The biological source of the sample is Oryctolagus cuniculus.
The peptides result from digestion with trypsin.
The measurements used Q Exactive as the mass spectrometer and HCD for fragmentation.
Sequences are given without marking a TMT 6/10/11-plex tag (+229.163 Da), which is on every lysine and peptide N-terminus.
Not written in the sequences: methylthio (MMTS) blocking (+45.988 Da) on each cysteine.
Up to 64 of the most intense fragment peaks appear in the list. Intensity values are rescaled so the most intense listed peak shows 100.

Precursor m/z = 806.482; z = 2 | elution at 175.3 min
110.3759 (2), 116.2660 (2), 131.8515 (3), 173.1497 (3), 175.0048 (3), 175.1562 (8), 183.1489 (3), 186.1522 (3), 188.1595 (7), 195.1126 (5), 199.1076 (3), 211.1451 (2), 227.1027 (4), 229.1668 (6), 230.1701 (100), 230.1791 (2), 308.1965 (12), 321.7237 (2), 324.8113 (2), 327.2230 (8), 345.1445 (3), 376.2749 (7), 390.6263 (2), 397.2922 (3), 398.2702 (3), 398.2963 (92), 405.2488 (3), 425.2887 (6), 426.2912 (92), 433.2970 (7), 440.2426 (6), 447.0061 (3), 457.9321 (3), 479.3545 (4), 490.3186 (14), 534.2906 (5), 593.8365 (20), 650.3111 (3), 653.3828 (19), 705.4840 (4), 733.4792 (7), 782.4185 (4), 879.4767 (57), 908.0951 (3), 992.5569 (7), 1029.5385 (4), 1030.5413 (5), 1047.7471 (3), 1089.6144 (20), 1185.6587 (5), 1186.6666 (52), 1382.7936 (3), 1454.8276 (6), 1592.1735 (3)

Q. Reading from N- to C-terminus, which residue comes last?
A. Lysine (K)

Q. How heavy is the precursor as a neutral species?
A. (m/z − 1.00728) × 2 = 1610.949 Da.

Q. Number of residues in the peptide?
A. Its length is 11 residues.

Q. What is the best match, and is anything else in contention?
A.
  PVPPLPEYGGK (confident)

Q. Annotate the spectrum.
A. 183.15 is internal-PL-CO; 195.11 is internal-PP; 199.11 is internal-PE-CO; 211.15 is internal-PL; 227.10 is internal-PE; 230.17 is tag ion; 308.20 is internal-PPL; 327.22 is b1; 376.27 is y1; 398.30 is a2; 405.25 is internal-PPLP; 426.29 is b2; 433.30 is y2; 440.24 is y6^2; 490.32 is y3; 534.29 is internal-PPLPE; 593.84 is y9^2; 653.38 is y4; 705.48 is a5; 733.48 is b5; 782.42 is y5; 879.48 is y6; 992.56 is y7; 1089.61 is y8; 1186.67 is y9

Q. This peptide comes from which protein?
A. ATP synthase subunit b (ATP5PB, G1STU7), residues 43 to 53; the same sequence is also encoded elsewhere (other genes: 1).

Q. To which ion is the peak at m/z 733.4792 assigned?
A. The ion b5 accounts for m/z 733.4792: the first 5 residues (PVPPL), charge 1+.

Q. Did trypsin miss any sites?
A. No.

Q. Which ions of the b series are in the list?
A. b1, b2 and b5.